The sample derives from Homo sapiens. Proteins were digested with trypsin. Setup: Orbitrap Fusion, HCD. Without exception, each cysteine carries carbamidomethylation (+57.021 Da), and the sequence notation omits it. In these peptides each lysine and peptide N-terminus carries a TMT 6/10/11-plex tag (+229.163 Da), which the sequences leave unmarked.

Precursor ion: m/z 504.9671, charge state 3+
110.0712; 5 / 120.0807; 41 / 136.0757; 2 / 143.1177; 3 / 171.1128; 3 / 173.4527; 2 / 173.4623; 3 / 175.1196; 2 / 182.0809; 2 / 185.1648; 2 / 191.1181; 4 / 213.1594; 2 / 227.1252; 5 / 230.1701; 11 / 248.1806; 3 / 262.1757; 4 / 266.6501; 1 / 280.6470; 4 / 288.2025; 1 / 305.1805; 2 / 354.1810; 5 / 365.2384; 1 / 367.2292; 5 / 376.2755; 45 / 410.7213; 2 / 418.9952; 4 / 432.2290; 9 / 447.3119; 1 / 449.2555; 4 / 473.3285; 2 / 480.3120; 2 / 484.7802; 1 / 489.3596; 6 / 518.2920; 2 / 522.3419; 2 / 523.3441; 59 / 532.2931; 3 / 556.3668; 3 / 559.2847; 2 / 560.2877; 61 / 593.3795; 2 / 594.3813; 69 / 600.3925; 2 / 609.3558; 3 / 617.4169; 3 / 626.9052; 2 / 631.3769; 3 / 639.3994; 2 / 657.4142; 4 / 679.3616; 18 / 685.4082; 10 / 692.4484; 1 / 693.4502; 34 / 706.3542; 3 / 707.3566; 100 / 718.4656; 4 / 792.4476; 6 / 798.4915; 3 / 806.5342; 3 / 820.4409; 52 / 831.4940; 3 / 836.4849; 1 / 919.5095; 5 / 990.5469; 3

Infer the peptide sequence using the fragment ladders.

The precursor sits at m/z 504.9671 with charge 3+, so the neutral mass is 1511.879 Da.

y-ion series, C-terminus onward, starting at 19.018 (water plus a proton):
y1 376.2755: +357.2577 = K(+229.16)
y2 523.3441: +147.0686 = F
y3 594.3813: +71.0372 = A
y4 693.4502: +99.0689 = V
y5 806.5342: +113.0840 = L/I
Whole peptide (MH+) minus the last y ion: 706.35 = an unassigned stretch

b ladder from the N-terminus, baseline proton = 1.007:
b2 432.2290: +431.2217 = maybe A + M, or D + S, after taking off the terminal +229.16; order not shown
b3 560.2877: +128.0587 = Q
b4 707.3566: +147.0689 = F
b5 820.4409: +113.0843 = L/I
b6 919.5095: +99.0686 = V
b7 990.5469: +71.0374 = A
Final b -> MH+ less water: 504.33 = maybe F + K(+229.16); order not shown

Reading, N- to C-terminus: [431.2217 Da]QFLVAFK (unresolved stretches are given as masses). L = Leu or Ile.

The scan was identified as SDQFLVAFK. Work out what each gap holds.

431.2217: [TMT6plex]-SD, 431.222 by calculation
Total: 1511.875 Da calculated, 1511.879 Da from the precursor.

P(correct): 99%
Fragment matches:
707.3566 b4
594.3813 y3
560.2877 b3
523.3441 y2
820.4409 b5
376.2755 y1
120.0807 immonium F
693.4502 y4
679.3616 a4
230.1701 tag ion
432.2290 b2
792.4476 a5
919.5095 b6
262.1757 y2++
143.1177 internal VA-CO
806.5342 y5
532.2931 a3
990.5469 b7
171.1128 internal VA
185.1648 internal LV-CO
213.1594 internal LV